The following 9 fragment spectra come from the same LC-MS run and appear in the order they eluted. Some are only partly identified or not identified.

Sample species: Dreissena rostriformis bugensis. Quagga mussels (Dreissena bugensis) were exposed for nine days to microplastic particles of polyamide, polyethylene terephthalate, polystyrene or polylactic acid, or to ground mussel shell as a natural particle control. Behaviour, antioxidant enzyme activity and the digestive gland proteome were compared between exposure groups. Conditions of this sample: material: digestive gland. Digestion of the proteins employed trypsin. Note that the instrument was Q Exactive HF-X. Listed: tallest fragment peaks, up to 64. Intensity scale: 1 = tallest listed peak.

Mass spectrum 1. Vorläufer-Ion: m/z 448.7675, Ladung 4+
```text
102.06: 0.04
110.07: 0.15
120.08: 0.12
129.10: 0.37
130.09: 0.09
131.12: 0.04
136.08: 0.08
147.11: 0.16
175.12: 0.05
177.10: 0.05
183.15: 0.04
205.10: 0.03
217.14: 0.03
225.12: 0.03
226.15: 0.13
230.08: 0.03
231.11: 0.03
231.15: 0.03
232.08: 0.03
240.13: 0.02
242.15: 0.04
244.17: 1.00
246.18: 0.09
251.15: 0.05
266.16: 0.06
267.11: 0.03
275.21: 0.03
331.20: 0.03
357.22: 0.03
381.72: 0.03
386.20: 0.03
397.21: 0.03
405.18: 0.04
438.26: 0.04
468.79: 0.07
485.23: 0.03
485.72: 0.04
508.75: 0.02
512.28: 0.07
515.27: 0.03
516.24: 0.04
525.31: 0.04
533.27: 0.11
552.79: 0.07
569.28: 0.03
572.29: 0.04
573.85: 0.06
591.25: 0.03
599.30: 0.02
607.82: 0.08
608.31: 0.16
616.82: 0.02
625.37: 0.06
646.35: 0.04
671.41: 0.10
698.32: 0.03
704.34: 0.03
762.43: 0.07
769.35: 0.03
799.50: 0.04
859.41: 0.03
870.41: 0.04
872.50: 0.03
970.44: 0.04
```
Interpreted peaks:
147.11  y1+ +K
275.21  y2+ +K
671.41  y6+
799.50  y7+ +K
468.79  y8++ +H
573.85  y10++ +PL
386.20  b3+ +KQE
533.27  b4+ +F
646.35  b5+ +L
129.10  y1-H2O+
130.09  y1-NH3+
240.13  b2-NH3+
120.08  b2-H2O++
515.27  b4-H2O+
516.24  b4-NH3+
397.21  internal PEAV
405.18  internal QEF
102.06  Imm-E
110.07  Imm-H
Putative peptide: KQEFLPLHKPEAVKK 99%
Elemental formula: C84H138N22O21; Calculated monoisotopic mass: 1791.0407 Da; Precursor mass error: +0.1 ppm; Intensity explained: 34%; Bond coverage: 8 of 14; Residues the ladder does not order: K1-E3, P6-L7, P10-V13

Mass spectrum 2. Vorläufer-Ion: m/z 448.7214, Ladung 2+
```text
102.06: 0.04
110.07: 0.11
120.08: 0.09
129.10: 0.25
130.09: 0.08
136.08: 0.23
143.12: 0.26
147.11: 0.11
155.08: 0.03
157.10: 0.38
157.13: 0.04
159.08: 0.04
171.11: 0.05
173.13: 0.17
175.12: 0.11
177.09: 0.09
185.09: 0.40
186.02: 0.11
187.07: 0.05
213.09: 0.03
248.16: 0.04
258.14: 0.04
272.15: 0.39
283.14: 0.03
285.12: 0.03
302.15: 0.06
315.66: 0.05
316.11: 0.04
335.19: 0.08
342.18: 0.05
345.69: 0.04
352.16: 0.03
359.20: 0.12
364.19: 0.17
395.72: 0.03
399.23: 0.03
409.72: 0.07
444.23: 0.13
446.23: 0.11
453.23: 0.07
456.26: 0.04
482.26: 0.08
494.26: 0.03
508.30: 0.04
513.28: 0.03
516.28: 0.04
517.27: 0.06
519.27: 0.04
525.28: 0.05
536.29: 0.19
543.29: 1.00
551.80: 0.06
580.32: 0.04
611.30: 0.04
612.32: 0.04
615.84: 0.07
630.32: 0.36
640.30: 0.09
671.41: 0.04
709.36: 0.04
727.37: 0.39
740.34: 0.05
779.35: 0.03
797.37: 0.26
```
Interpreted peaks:
147.11  y1+ +K
248.16  y2+ +T
335.19  y3+ +S
482.26  y4+ +F
611.30  y5+ +E
740.34  y6+ +E
797.37  y7+ +G
157.10  b2+ +VG
130.09  y1-NH3+
779.35  y7-H2O+
129.10  a2+
258.14  a3+
316.11  internal GEE
102.06  Imm-E
120.08  Imm-F
Putative peptide: VGEEFSTK 99%
Elemental formula: C39H61N9O15; Calculated monoisotopic mass: 895.4287 Da; Precursor mass error: -0.5 ppm; Intensity explained: 22%; Bond coverage: 7 of 7; From protein: Uncharacterized protein (DPMN_000739, A0A9D4MH89); Position in protein: 66-73; Residues the ladder does not order: none

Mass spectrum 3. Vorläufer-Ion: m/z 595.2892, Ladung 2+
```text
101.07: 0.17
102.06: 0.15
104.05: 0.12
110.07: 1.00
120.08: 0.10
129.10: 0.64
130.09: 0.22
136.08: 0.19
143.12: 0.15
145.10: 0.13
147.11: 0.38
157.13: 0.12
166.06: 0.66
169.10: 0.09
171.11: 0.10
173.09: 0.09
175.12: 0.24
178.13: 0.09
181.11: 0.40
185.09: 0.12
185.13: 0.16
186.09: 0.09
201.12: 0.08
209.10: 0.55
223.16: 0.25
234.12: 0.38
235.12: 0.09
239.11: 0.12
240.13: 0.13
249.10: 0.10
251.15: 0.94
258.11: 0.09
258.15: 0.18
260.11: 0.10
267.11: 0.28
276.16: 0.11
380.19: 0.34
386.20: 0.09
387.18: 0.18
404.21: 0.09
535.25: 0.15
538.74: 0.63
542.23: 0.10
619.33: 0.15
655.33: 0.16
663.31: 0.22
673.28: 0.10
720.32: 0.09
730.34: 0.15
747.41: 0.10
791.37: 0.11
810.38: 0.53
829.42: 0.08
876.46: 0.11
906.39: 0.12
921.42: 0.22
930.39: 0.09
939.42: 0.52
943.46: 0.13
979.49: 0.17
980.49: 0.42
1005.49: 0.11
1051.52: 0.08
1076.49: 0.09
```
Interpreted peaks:
147.11  y1+ +K
276.16  y2+ +E
404.21  y3+ +Q
535.25  y4+ +M
663.31  y6+ +GA
810.38  y7+ +F
939.42  y8+ +E
1076.49  y9+ +H
538.74  y9++
251.15  b2+ +IH
380.19  b3+ +E
655.33  b6+ +FGA
129.10  y1-H2O+
130.09  y1-NH3+
258.15  y2-H2O+
386.20  y3-H2O+
387.18  y3-NH3+
921.42  y8-H2O+
223.16  a2+
239.11  internal HE-CO
249.10  internal HE-H2O
258.11  internal QE
260.11  internal MQ
267.11  internal HE
101.07  Imm-Q
102.06  Imm-E
104.05  Imm-M
110.07  Imm-H
120.08  Imm-F
Putative peptide: IHEFGAMQEK 99%
Elemental formula: C52H80N14O16S; Calculated monoisotopic mass: 1188.5597 Da; Precursor mass error: +3.4 ppm; Intensity explained: 58%; Bond coverage: 8 of 9; From protein: Very long-chain specific acyl-CoA dehydrogenase, mitochondrial (DPMN_134147, A0A9D4FVQ1); Position in protein: 52-61; Residues the ladder does not order: G5-A6

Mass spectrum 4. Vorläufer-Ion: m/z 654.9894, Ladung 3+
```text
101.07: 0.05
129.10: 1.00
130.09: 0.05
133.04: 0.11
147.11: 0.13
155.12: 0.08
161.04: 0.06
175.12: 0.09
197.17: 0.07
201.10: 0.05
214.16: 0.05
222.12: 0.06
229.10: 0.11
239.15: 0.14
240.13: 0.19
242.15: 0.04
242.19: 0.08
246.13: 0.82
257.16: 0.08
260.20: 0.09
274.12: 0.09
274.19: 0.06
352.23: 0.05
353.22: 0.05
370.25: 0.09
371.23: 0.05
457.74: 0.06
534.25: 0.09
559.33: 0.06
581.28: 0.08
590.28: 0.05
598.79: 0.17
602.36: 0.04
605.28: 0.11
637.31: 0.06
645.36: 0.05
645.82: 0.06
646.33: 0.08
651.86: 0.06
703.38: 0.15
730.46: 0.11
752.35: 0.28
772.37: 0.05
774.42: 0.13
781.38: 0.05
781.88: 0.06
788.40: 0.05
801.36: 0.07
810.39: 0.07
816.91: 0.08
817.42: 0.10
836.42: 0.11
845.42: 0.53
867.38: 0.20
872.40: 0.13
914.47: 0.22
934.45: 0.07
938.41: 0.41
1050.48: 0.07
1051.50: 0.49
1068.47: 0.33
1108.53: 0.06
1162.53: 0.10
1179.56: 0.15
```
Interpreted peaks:
147.11  y1+ +K
260.20  y2+ +L
602.36  y5+ +RGE
730.46  y6+ +K
651.86  y11++
788.40  y14++ +GSE
816.91  y15++ +G
845.42  y16++ +G
274.12  b2+ +C(+57.02)I
129.10  y1-H2O+
130.09  y1-NH3+
242.19  y2-H2O+
371.23  y3-H2O+
836.42  y16-H2O++
133.04  a1+
246.13  a2+
101.07  Imm-Q
817.42  y15++ M+1
Putative peptide: C(+57.02)IGGGSETQDLDKRGELK 90%
Elemental formula: C79H135N25O31S; Calculated monoisotopic mass: 1961.9477 Da; Precursor mass error: -0.7 ppm; Intensity explained: 40%; Bond coverage: 8 of 17; From protein: Glutaredoxin domain-containing protein (DPMN_110879, A0A9D4KCV2); Position in protein: 84-101; Residues the ladder does not order: C1-I2, G5-E7, T8-D12, R14-E16
Likely co-fragmented peptide: KQIADFAAQC(+57.02)R, charge 2, m/z 654.33; its peaks: y1+ 175.12, b2+ 257.16, b3+ 370.25, y4+ 534.25, y5+ 605.28, b6+ 703.38, y6+ 752.35, b7+ 774.42, y7+ 867.38, y8+ 938.41, y9+ 1051.50, y10+ 1179.56

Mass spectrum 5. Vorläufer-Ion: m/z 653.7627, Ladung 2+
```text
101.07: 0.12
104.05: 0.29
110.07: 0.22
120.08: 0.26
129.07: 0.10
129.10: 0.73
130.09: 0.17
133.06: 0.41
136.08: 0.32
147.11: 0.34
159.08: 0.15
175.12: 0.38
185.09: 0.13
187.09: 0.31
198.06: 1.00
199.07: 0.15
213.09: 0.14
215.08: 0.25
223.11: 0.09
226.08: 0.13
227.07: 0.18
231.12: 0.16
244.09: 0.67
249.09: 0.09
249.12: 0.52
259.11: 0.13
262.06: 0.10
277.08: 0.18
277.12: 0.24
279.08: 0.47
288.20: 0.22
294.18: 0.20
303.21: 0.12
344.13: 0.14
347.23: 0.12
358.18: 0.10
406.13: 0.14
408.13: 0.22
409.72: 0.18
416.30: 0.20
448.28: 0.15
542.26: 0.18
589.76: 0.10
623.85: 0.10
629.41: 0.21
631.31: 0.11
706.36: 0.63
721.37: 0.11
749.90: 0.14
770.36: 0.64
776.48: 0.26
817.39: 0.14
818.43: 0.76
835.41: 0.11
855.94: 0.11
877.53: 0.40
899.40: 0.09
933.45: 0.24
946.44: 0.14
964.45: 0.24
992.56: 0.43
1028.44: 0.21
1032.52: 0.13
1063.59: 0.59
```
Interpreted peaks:
147.11  y1+ +K
294.18  y2+ +F
542.26  y4+ +TM(+15.99)
770.36  y6+ +PM
899.40  y7+ +E
1028.44  y8+ +E
279.08  b2+ +MM(+15.99)
408.13  b3+ +E
129.10  y1-H2O+
130.09  y1-NH3+
706.36  y6-CH4SO+
215.08  b2-CH4SO+
344.13  b3-CH4SO+
104.05  Imm-M
120.08  Imm-F
Putative peptide: MM(+15.99)EEPMTM(+15.99)FK 65% / M(+15.99)MEEPMTM(+15.99)FK 30%
Localization is not certain.
From protein: Uncharacterized protein (DPMN_097920, A0A9D4LBC7); Position in protein: 54-63

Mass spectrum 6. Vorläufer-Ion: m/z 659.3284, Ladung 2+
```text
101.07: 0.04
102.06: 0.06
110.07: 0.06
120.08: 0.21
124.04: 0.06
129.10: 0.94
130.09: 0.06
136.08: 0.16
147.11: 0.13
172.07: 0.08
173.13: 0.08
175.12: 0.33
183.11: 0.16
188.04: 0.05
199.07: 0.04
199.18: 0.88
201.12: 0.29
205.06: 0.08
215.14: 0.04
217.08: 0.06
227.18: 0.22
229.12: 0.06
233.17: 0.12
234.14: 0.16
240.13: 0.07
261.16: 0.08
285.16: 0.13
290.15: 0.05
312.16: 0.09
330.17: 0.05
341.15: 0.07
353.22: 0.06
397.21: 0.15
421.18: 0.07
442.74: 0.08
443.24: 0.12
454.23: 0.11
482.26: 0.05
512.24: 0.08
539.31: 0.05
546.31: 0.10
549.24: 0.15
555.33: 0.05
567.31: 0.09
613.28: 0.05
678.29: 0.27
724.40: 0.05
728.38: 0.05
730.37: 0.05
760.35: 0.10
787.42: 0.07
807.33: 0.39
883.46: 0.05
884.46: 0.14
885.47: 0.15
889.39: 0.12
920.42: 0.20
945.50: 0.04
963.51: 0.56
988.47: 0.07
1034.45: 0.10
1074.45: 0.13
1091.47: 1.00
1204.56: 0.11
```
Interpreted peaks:
175.12  y1+ +R
290.15  y2+ +D
421.18  y3+ +M
549.24  y4+ +Q
678.29  y5+ +E
807.33  y6+ +E
920.42  y7+ +L
1034.45  y8+ +N
1091.47  y9+ +G
1204.56  y10+ +I
227.18  b2+ +LI
1074.45  y9-NH3+
199.18  a2+
285.16  internal IGN
101.07  Imm-Q
102.06  Imm-E
Putative peptide: LIGNLEEQMDR 99%
Elemental formula: C54H92N16O20S; Calculated monoisotopic mass: 1316.6395 Da; Precursor mass error: +2.1 ppm; Intensity explained: 42%; Bond coverage: 10 of 10; Residues the ladder does not order: none

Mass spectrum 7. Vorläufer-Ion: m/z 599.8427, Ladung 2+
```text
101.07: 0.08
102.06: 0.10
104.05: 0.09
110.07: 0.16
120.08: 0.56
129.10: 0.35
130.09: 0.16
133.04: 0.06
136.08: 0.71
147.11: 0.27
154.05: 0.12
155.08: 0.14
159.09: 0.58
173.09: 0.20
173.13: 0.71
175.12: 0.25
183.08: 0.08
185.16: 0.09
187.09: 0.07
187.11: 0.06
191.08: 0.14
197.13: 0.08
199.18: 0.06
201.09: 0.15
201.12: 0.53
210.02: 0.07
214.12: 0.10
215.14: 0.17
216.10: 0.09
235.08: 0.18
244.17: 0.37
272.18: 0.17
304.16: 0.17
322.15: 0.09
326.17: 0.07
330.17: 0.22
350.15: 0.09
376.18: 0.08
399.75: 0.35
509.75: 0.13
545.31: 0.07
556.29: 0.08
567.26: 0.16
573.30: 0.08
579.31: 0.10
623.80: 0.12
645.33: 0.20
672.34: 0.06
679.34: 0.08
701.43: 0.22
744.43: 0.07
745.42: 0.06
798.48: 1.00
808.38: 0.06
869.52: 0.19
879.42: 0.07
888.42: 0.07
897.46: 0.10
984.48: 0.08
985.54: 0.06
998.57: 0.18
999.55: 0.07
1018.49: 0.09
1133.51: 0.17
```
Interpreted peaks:
175.12  y1+ +R
701.43  y7+
798.48  y8+ +P
399.75  y8++
869.52  y9+ +A
998.57  y10+ +E
201.12  b2+ +SL
330.17  b3+ +E
173.13  a2+
102.06  Imm-E
Putative peptide: SLEAPGGSVLLR 90%
Elemental formula: C52H91N15O17; Calculated monoisotopic mass: 1197.6717 Da; Precursor mass error: -0.7 ppm; Intensity explained: 32%; Bond coverage: 5 of 11; From protein: HECT-type E3 ubiquitin transferase (DPMN_017284, A0A9D4NEX0); Position in protein: 88-99; Residues the ladder does not order: S1-L2, G6-L11

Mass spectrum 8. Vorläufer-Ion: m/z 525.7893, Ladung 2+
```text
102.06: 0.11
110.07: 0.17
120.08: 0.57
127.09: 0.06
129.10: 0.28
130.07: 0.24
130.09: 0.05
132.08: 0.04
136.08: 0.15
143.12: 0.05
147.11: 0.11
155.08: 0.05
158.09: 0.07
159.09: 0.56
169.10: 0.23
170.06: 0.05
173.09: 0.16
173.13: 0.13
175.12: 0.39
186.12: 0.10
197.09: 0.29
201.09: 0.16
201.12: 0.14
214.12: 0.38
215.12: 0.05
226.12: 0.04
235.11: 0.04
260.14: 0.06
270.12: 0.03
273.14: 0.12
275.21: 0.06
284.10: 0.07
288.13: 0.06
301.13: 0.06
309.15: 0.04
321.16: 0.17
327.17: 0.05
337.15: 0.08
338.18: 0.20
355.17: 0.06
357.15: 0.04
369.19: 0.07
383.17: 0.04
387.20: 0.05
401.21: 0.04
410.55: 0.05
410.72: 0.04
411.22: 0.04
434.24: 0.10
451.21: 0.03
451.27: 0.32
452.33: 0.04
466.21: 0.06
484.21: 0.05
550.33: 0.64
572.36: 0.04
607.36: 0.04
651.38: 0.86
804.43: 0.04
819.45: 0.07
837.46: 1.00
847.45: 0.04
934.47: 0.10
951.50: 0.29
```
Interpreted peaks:
175.12  y1+ +R
338.18  y2+ +Y
451.27  y3+ +L
550.33  y4+ +V
651.38  y5+ +T
837.46  y6+ +W
951.50  y7+ +N
214.12  b2+ +VN
158.09  y1-NH3+
321.16  y2-NH3+
434.24  y3-NH3+
819.45  y6-H2O+
410.72  y6-NH3++
934.47  y7-NH3+
197.09  b2-NH3+
383.17  b3-NH3+
484.21  b4-NH3+
186.12  a2+
173.13  internal TV-CO
201.12  internal TV
260.14  internal WT-CO
270.12  internal WT-H2O
273.14  internal NW-CO
288.13  internal WT
301.13  internal NW
369.19  internal WTV-H2O
387.20  internal WTV
136.08  Imm-Y
159.09  Imm-W
411.22  y6-NH3++ M+1
Putative peptide: VNWTVLYR 99%
Elemental formula: C50H75N13O12; Calculated monoisotopic mass: 1049.5658 Da; Precursor mass error: -1.7 ppm; Intensity explained: 67%; Bond coverage: 7 of 7; From protein: Large ribosomal subunit protein eL24 (DPMN_055315, A0A9D4CQJ4); Position in protein: 49-56; Residues the ladder does not order: none

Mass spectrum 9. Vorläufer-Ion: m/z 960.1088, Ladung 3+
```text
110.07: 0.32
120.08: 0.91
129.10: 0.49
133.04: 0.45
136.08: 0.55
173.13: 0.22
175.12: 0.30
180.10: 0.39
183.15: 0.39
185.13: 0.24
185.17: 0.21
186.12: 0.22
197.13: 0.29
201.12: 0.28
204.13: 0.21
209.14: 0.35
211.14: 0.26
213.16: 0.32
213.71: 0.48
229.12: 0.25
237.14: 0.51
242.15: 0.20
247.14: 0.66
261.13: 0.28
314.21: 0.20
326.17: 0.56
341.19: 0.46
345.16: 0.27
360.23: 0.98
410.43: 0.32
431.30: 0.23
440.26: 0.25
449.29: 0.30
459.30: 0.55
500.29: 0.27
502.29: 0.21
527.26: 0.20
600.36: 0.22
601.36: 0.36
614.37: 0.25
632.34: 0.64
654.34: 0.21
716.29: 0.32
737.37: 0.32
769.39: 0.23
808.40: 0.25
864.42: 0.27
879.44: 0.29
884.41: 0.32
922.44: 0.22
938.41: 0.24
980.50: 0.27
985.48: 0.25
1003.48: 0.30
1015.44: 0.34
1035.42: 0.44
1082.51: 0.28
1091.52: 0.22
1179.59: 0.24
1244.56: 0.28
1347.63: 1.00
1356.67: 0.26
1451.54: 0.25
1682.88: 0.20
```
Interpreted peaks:
204.13  y2+ +GK
341.19  y3+ +H
440.26  y4+ +V
769.39  y7+ +DVD
884.41  y8+ +D
1015.44  y9+ +M
938.41  y16++
261.13  b2+ +LM(+15.99)
1003.48  b9+
129.10  y1-H2O+
186.12  y2-H2O+
197.13  b2-CH4SO+
985.48  b9-H2O+
110.07  Imm-H
120.08  Imm-F
133.04  Imm-C(cam)
Putative peptide: LM(+15.99)SANTQQIPLDVEC(+57.02)FMDDVDVHGK 90%
Elemental formula: C121H192N32O43S3; Calculated monoisotopic mass: 2877.2983 Da; Precursor mass error: +2.2 ppm; Intensity explained: 25%; Bond coverage: 8 of 24; From protein: Uncharacterized protein (DPMN_113168, A0A9D4KHY8); Position in protein: 278-302; Residues the ladder does not order: L1-M2, S3-I9, P10-F16, D19-D21, G24-K25